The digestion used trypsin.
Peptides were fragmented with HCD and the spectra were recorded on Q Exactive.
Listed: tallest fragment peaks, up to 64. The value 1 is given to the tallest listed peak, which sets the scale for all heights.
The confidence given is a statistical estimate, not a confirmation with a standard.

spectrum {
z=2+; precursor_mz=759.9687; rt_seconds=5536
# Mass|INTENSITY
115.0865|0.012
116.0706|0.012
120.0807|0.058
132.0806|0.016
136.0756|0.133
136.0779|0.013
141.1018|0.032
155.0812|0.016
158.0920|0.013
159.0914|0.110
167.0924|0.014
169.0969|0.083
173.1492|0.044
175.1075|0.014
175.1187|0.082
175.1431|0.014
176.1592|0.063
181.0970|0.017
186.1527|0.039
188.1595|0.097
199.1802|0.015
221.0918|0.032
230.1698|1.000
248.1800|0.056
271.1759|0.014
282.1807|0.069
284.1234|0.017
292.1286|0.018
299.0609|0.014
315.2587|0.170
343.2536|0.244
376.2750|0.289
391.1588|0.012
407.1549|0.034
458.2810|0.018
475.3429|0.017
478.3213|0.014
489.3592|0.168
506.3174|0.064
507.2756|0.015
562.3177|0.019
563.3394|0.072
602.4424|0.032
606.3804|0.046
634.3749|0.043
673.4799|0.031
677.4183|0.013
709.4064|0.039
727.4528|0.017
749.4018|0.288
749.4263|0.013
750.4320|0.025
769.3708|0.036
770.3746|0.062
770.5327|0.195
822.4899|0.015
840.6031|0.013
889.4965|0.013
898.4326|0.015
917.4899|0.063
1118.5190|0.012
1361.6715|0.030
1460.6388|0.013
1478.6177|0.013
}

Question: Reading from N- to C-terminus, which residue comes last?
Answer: Lysine, K.

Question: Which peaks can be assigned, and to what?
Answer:
376.2750	y1 +K[TMT6plex]
489.3592	y2 +I
602.4424	y3 +I
673.4799	y4 +A
770.5327	y5 +P
343.2536	b1 +[TMT6plex]-L
506.3174	b2 +Y
563.3394	b3 +G
634.3749	b4 +A
749.4018	b5 +D
917.4899	b7 +PA
315.2587	a1
478.3213	a2
606.3804	a4
889.4965	a7
141.1018	int PA-CO
169.0969	int PA
221.0918	int YG
282.1807	int PAI
284.1234	int ADP
292.1286	int YGA
407.1549	int YGAD
136.0756	imm. Y
230.1698	cleaved tag

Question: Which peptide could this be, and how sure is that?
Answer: [TMT6plex]-LYGADPAIIK[TMT6plex]
Confidence: 0.99

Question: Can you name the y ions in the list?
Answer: y1, y2, y3, y4 and y5.

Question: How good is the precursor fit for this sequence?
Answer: The calculated m/z is 759.9684, so the error is +0.4 ppm.